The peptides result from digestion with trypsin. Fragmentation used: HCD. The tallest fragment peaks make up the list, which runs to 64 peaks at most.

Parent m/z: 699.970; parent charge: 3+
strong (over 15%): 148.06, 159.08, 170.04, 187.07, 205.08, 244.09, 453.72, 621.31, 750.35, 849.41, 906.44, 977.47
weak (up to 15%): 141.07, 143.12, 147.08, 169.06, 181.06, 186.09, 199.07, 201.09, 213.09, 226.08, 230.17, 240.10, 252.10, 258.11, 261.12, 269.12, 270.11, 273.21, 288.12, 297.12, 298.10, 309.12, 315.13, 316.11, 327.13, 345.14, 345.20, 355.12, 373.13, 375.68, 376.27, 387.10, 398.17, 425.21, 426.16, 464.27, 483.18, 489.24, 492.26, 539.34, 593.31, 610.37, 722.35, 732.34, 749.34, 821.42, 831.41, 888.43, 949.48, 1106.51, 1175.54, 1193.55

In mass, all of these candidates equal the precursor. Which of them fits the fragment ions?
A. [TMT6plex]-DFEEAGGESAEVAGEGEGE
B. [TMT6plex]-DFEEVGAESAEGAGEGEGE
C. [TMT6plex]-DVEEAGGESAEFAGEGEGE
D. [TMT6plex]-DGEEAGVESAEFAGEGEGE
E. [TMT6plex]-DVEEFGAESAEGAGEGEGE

B, [TMT6plex]-DFEEVGAESAEGAGEGEGE. Compare the matched b and y ions: 6 for A, 11 for B, 3 for C, 3 for D and 8 for E.

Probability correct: 0.99
Identified fragments: 148.06 [y1]; 205.08 [y2]; 345.20 [b1]; 492.26 [b2]; 621.31 [b3]; 750.35 [b4]; 849.41 [b5]; 906.44 [b6]; 977.47 [b7]; 1106.51 [b8]; 1193.55 [b9]; 187.07 [y2-H2O]; 316.11 [y3-H2O]; 373.13 [y4-H2O]; 732.34 [b4-H2O]; 831.41 [b5-H2O]; 888.43 [b6-H2O]; 1175.54 [b9-H2O]; 464.27 [a2]; 593.31 [a3]; 722.35 [a4]; 821.42 [a5]; 949.48 [a7]; 141.07 [internal SA-H2O]; 159.08 [internal SA]; 186.09 [internal GAG]; 201.09 [internal AE]; 226.08 [internal GEG-H2O]; 240.10 [internal GAE-H2O]; 244.09 [internal GEG]; 258.11 [internal GAE]; 270.11 [internal AES-H2O]; 288.12 [internal AES]; 315.13 [internal EGAG]; 345.14 [internal GAES]; 230.17 [tag ion]